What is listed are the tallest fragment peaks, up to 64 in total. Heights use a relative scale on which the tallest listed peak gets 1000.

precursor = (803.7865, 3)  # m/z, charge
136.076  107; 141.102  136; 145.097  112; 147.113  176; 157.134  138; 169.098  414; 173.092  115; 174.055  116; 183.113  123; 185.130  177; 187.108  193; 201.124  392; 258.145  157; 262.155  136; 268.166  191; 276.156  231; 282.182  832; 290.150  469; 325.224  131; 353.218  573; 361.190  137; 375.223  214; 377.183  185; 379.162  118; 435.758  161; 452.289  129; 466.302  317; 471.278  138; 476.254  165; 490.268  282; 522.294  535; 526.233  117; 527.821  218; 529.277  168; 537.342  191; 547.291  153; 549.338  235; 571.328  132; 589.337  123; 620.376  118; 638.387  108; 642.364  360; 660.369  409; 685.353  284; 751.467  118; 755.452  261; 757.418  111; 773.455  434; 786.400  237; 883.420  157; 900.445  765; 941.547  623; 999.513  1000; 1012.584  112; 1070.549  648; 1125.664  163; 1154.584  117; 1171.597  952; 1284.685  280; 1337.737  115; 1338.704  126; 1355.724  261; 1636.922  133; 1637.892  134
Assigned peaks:
y1 +K 147.113
y2 +E 276.156
y3 +V 375.223
y4 +F 522.294
y5 +Y 685.353
y6 +T 786.400
y7 +N 900.445
y8 +V 999.513
y9 +A 1070.549
y10 +T 1171.597
y11 +L 1284.685
y12 +A 1355.724
b2 +IS 201.124
b4 +VW(+3.99) 490.268
b5 +V 589.337
b6 +A 660.369
b7 +L 773.455
b9 +PA 941.547
b11 +IA 1125.664
y2-H2O 258.145
y7-NH3 883.420
y10-NH3 1154.584
y12-NH3 1338.704
b2-H2O 183.113
b3-H2O 282.182
b5-H2O 571.328
b6-H2O 642.364
b7-H2O 755.452
internal PA-CO 141.102
internal TA-CO 145.097
internal AL-CO 157.134
internal PA 169.098
internal TA 173.092
internal AL 185.130
internal SV 187.108
internal VW(+3.99)-CO 262.155
internal VW(+3.99) 290.150
internal ALPA 353.218
internal W(+3.99)VA 361.190
internal SVW(+3.99) 377.183
internal NTY 379.162
internal PAIAL 466.302
internal SVW(+3.99)V 476.254
internal NTYF 526.233
Imm-Y 136.076
Best match: ISVW(+3.99)VALPAIALTAVNTYFVEK
Chance of being right: 90%
Formula: C115H181N25O31
Calculated monoisotopic mass: 2408.3355 Da
Intensity explained: 83%
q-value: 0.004
Protein's organism: Saccharomyces cerevisiae
Observed mass: 2408.338 Da

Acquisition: Organism of origin: Saccharomyces cerevisiae. Proteolysis was carried out with trypsin. Acquisition was done on Orbitrap Exploris 480.